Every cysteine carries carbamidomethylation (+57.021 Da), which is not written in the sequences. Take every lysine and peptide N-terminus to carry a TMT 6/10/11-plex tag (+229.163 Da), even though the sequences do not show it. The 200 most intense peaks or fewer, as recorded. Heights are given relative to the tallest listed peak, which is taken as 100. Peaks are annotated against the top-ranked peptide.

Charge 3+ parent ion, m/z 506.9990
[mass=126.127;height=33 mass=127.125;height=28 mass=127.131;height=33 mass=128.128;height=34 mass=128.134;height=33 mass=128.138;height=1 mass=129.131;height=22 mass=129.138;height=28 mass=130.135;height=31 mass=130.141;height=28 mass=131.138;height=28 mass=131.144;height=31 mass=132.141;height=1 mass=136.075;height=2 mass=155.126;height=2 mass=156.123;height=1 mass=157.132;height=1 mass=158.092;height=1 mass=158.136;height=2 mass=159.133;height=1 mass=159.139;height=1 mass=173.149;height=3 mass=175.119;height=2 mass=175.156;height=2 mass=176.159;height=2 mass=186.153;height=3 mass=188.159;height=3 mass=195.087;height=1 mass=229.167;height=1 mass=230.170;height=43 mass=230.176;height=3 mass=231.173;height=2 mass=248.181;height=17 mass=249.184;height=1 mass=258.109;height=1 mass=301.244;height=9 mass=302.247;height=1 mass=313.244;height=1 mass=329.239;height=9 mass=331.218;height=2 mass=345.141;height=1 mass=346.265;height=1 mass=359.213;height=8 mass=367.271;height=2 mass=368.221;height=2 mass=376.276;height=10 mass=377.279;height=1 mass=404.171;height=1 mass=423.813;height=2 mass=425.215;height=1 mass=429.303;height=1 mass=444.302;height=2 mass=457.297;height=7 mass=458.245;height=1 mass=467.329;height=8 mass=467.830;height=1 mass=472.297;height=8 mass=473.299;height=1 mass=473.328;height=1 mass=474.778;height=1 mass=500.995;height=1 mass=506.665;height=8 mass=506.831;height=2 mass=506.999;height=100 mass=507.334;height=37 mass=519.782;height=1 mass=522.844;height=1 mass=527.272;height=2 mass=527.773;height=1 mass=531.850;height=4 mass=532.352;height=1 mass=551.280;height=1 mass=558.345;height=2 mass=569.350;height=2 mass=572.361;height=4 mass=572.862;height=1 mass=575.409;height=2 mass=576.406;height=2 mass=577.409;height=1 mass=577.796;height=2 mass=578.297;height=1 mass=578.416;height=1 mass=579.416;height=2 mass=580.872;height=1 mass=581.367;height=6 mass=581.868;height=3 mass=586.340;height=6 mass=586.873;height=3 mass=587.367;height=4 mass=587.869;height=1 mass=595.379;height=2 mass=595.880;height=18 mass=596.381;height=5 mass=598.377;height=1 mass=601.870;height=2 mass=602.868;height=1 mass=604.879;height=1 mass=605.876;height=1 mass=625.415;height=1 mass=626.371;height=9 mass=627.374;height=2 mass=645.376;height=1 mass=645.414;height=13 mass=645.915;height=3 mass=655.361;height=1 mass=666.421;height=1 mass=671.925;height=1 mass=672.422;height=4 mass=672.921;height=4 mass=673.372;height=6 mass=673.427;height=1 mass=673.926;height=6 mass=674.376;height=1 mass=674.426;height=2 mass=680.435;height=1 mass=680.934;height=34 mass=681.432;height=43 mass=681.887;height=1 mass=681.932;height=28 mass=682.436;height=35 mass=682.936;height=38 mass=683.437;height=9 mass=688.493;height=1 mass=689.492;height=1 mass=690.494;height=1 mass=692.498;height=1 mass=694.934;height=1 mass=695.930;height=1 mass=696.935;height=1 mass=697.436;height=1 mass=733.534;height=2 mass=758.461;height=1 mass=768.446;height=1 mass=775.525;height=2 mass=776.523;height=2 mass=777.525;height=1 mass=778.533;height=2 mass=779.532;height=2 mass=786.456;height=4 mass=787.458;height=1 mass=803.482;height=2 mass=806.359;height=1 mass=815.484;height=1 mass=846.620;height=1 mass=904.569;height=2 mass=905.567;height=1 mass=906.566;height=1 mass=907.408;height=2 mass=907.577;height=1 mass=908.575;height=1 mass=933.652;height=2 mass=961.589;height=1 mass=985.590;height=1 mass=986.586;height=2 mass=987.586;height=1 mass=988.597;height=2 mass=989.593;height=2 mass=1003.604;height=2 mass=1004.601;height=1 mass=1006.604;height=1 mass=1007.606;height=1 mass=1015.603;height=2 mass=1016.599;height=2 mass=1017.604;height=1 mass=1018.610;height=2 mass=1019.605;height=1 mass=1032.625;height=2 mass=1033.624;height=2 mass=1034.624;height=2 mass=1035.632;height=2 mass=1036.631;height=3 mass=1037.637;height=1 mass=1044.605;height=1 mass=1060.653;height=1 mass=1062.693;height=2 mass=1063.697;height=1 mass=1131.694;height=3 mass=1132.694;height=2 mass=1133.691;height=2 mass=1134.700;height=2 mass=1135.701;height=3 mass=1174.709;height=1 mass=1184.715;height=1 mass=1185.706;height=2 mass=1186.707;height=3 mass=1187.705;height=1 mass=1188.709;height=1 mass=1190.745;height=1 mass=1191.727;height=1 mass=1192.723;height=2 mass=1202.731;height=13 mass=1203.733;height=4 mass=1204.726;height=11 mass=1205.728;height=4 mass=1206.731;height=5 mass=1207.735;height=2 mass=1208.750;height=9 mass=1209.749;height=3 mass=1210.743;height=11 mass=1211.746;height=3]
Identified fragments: 376.276 y1 | 733.534 y2 | 367.271 y2^2+ | 846.620 y3 | 423.813 y3^2+ | 933.652 y4 | 467.329 y4^2+ | 1062.693 y5 | 531.850 y5^2+ | 1190.745 y6 | 595.880 y6^2+ | 329.239 b1 | 457.297 b2 | 586.340 b3 | 673.372 b4 | 786.456 b5 | 572.361 b6^2+ | 522.844 y5-H2O^2+ | 586.873 y6-H2O^2+ | 587.367 y6-NH3^2+ | 655.361 b4-H2O | 768.446 b5-H2O | 301.244 a1 | 429.303 a2 | 558.345 a3 | 645.376 a4 | 758.461 a5 | 500.995 parent-H2O^3+ | 506.999 parent^3+ | 345.141 int QES | 230.170 whole tag | 126.127 reporter | 127.125 reporter | 127.131 reporter | 128.128 reporter | 128.134 reporter | 128.138 reporter | 129.131 reporter | 129.138 reporter | 130.135 reporter | 130.141 reporter | 131.138 reporter | 131.144 reporter | 132.141 reporter isotope | 231.173 whole tag isotope | 302.247 a1 isotope | 377.279 y1 isotope | 467.830 y4^2+ isotope | 507.334 parent^3+ isotope | 532.352 y5^2+ isotope | 572.862 b6^2+ isotope | 587.869 y6-NH3^2+ isotope | 596.381 y6^2+ isotope | 674.376 b4 isotope | 787.458 b5 isotope | 1063.697 y5 isotope
Proposed peptide: VQESLKK - 0.99
Modifications: only the fixed ones; Matched intensity: 55%; Order taken from the database: none

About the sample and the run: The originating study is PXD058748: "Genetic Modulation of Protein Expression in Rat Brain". This one is from Rattus norvegicus. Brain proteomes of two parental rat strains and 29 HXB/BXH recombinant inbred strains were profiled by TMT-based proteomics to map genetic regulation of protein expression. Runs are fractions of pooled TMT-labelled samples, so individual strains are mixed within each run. Recorded for this sample: material: whole brain. The protease here was trypsin. Setup: Orbitrap Fusion, HCD.